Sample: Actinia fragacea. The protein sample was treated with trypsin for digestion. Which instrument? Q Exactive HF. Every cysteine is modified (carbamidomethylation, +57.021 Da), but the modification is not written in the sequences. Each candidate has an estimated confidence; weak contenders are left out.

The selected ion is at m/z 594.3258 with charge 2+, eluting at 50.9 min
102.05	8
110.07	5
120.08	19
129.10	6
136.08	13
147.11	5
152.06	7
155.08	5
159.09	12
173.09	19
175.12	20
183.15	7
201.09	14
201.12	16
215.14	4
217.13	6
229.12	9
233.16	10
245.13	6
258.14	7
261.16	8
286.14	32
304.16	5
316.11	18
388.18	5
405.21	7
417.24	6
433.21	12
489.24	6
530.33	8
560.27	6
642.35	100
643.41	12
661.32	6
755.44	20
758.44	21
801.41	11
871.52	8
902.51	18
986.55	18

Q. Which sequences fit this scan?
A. GDIFIPIQER, probability 99%

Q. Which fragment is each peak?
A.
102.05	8 E immonium
110.07	5 unknown
120.08	19 F immonium
129.10	6 unknown
136.08	13 unknown
147.11	5 unknown
152.06	7 unknown
155.08	5 unknown
159.09	12 unknown
173.09	19 unknown
175.12	20 y1
183.15	7 unknown
201.09	14 unknown
201.12	16 int. DI-CO
215.14	4 unknown
217.13	6 unknown
229.12	9 int. DI
233.16	10 int. IF-CO
245.13	6 unknown
258.14	7 a3
261.16	8 int. IF
286.14	32 b3
304.16	5 y2
316.11	18 unknown
388.18	5 unknown
405.21	7 a4
417.24	6 unknown
433.21	12 b4
489.24	6 unknown
530.33	8 unknown
560.27	6 unknown
642.35	100 y5
643.41	12 unknown
661.32	6 unknown
755.44	20 y6
758.44	21 unknown
801.41	11 unknown
871.52	8 unknown
902.51	18 y7
986.55	18 unknown

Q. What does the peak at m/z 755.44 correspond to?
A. The peak at m/z 755.44 is y6: the last 6 residues (IPIQER), charge 1+.

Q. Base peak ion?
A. m/z 642.35 corresponds to y5, i.e. the last 5 residues (PIQER), charge 1+.

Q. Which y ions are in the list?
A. y1, y2, y5, y6 and y7.